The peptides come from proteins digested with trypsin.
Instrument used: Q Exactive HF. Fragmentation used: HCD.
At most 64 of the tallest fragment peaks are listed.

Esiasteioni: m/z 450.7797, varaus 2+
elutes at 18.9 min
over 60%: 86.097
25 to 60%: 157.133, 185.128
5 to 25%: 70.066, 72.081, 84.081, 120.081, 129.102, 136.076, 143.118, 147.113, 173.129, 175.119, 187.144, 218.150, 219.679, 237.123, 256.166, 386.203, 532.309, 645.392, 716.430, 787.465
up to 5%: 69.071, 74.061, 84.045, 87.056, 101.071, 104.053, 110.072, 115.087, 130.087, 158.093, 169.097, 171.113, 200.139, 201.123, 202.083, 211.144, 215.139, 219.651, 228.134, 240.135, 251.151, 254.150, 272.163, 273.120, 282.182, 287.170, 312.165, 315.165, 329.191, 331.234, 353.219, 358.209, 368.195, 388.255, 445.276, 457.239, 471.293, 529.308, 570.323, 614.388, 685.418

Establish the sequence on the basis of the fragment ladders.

Precursor neutral mass is 899.545 Da (m/z 450.7797, charge state 2+).

Series: y; read from: C-terminus; start: water plus a proton (19.018):
y1 147.113: +128.095 = K
y2 218.150: +71.037 = A
y3 331.234: +113.084 = L/I
y4 388.255: +57.021 = G
y5 445.276: +57.021 = G
y6 532.309: +87.033 = S
y7 645.392: +113.083 = L/I
y8 716.430: +71.038 = A
y9 787.465: +71.035 = A
What is left from the last y ion to MH+: 113.09 = L/I

b-ion ladder, read starting at the N-terminus, from a single proton (1.007):
b2 185.128: +184.121 = a mass that would fit A + L/I
b3 256.166: +71.038 = A
b? 570.323: +314.157 = a mass that would fit K + W, or Q + W
The gap from the last b ion to the whole peptide (MH+, less water) is 312.22, which corresponds to a gap consistent with R + R

The peptide assignment is IAALSGGIAK, for which the calculated mass is 899.544 Da. The ladders do not distinguish L from I.

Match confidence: high, 99%
Annotated peaks:
- y1, 147.113
- y2, 218.150
- y3, 331.234
- y4, 388.255
- y5, 445.276
- y6, 532.309
- y7, 645.392
- y8, 716.430
- y9, 787.465
- b2, 185.128
- b3, 256.166
- b7, 570.323
- y1-18, 129.102
- y1-17, 130.087
- y2-18, 200.139
- y2-17, 201.123
- a2, 157.133
- int(GI-28), 143.118
- int(GI), 171.113
- int(SGG), 202.083
- int(GGI), 228.134
- int(ALS-18), 254.150
- int(ALS), 272.163
- int(LSGG), 315.165
- K-17 immonium, 84.081
- L/I immonium, 86.097